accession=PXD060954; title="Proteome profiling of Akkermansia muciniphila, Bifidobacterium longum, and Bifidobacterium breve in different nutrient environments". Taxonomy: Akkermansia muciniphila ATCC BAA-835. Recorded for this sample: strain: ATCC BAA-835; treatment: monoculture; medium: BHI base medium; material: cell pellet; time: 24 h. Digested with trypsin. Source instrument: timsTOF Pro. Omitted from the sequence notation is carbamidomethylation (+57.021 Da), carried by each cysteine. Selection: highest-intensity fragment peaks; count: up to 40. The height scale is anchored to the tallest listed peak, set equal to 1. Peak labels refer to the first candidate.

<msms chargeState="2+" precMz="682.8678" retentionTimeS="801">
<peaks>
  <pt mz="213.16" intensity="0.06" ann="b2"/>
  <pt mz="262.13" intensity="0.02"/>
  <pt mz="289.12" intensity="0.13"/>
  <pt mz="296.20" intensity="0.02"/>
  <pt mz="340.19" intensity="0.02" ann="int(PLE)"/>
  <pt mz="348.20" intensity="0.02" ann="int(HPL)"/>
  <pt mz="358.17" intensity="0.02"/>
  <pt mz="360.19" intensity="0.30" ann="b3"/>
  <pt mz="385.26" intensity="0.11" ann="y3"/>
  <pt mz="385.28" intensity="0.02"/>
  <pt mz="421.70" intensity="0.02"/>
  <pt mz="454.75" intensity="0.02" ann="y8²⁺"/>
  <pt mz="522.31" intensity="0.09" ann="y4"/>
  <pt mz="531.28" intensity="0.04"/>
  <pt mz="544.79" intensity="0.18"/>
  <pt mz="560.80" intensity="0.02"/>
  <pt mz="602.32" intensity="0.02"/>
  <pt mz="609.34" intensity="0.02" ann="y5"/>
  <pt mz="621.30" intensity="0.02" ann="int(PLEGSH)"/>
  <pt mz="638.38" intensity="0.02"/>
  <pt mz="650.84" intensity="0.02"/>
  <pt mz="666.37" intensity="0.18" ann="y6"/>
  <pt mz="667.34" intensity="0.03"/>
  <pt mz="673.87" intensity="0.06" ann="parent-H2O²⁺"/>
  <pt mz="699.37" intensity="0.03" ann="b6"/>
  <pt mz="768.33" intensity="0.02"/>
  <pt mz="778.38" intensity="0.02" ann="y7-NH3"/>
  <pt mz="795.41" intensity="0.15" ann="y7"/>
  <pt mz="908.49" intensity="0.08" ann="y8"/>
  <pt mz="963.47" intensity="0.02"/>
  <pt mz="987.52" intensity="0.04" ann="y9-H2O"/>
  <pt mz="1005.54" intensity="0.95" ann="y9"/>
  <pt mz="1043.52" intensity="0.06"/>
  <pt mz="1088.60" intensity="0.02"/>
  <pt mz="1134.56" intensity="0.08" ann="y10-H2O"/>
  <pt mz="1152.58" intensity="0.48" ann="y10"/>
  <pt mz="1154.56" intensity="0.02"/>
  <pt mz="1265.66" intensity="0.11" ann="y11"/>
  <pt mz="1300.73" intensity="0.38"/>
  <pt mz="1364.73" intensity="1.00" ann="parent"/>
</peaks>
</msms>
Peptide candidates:
- VIM(+15.99)PLEGSHPLR (confidence 99%)
Modified residues: oxidation on M3
Calculated mass: 1363.7282 Da
Share of listed intensity explained: 78%
Bonds covered: 9 of 11
Protein: OsmC family protein (Amuc_1538, B2ULH2)
Protein positions: 96-107
Neutral mass: 1363.721 Da